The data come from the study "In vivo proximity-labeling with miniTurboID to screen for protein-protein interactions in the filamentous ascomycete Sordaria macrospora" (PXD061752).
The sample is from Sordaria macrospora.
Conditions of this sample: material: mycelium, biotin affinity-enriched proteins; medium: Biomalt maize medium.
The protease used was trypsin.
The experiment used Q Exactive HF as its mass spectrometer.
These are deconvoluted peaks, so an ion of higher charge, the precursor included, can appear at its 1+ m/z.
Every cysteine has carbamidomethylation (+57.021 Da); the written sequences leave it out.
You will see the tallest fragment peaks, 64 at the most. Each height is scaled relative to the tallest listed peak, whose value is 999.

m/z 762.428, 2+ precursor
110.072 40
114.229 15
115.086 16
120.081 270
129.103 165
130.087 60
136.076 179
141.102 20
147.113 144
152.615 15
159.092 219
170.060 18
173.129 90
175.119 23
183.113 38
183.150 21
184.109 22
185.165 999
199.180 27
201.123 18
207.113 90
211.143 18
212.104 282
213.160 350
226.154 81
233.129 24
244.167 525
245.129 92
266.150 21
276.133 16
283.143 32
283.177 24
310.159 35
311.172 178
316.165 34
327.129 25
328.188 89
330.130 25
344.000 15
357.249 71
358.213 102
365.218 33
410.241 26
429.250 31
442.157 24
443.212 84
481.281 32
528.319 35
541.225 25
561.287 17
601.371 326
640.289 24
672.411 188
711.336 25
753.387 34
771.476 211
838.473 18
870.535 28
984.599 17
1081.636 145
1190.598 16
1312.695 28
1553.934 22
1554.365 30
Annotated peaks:
ion	m/z
y1 +K	147.113
y2 +P	244.167
y3 +L	357.249
y5 +PF	601.371
y6 +A	672.411
y7 +V	771.476
y8 +V	870.535
y9 +N	984.599
y10 +P	1081.636
b2 +LV	213.160
b3 +D	328.188
b4 +D	443.212
b7 +PNV	753.387
y1-H2O	129.103
y1-NH3	130.087
y2-H2O	226.154
a2	185.165
int(LP-CO)	183.150
int(PN-CO)	184.109
int(LP)	211.143
int(PN)	212.104
int(PF)	245.129
int(PNV)	311.172
int(APF)	316.165
int(DPN)	327.129
int(VDD)	330.130
int(PFL)	358.213
int(PNVV)	410.241
int(APFL)	429.250
int(DDPN)	442.157
int(PNVVA)	481.281
Imm-F	120.081
Putative peptide: LVDDPNVVAPFLPK - 99%
Calculated monoisotopic mass: 1522.8395 Da | Explained intensity: 79% | Cleavages seen: 11 of 13 | Source protein: Elongation factor 3 (SMACR_03040, A0A8S8ZNZ7) | Species: Sordaria macrospora